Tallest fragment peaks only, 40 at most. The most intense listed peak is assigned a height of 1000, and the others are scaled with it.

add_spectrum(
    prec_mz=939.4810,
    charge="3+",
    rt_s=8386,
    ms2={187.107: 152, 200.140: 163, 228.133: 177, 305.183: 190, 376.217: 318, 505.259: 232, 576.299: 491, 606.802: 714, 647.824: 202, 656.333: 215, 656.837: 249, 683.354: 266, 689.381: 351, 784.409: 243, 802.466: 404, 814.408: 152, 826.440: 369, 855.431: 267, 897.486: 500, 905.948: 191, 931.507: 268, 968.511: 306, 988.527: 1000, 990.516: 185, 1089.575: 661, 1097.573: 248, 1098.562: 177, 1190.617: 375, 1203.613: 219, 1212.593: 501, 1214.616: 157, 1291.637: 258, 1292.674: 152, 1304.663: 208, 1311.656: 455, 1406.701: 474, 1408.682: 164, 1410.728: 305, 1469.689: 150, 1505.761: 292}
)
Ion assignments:
y3 +GTK: 305.183
y4 +A: 376.217
y5 +E: 505.259
y6 +A: 576.299
y7 +L: 689.381
y8 +I: 802.466
y9 +E: 931.507
y10 +G: 988.527
y11 +T: 1089.575
y12 +T: 1190.617
y14 +DT: 1406.701
y15 +V: 1505.761
b6: 683.354
b7 +T: 784.409
b8 +L: 897.486
b9 +A: 968.511
b10 +E: 1097.573
b11 +D: 1212.593
b11 2+: 606.802
b12 +V: 1311.656
b12 2+: 656.333
b13 +V: 1410.728
b12-NH3 2+: 647.824
b16-H2O 2+: 855.431
b17-H2O 2+: 905.948
int LN-CO: 200.140
int LN: 228.133
b12 2+ isotope: 656.837
Candidate peptides:
1. NRLNGQTLAEDVVDTTTGEILAEAGTK: 99%
Modified residues: none
Formula: C117H198N34O46
Monoisotopic mass: 2815.4199 Da
Precursor mass error: +0.4 ppm
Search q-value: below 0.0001
Protein: DNA-directed RNA polymerase (rpoB, C0D8B7)
Neutral mass: 2815.421 Da
Residues the ladder does not order: N1-Q6, D14-T15, G25-K27

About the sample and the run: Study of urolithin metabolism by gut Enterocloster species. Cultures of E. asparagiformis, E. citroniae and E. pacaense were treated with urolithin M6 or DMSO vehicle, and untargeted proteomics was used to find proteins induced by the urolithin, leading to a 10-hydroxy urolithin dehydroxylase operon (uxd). Recorded for this sample: material: cell lysate; treatment: vehicle (DMSO); time: 4 h. Digestion enzyme: trypsin. MS used: Orbitrap Fusion.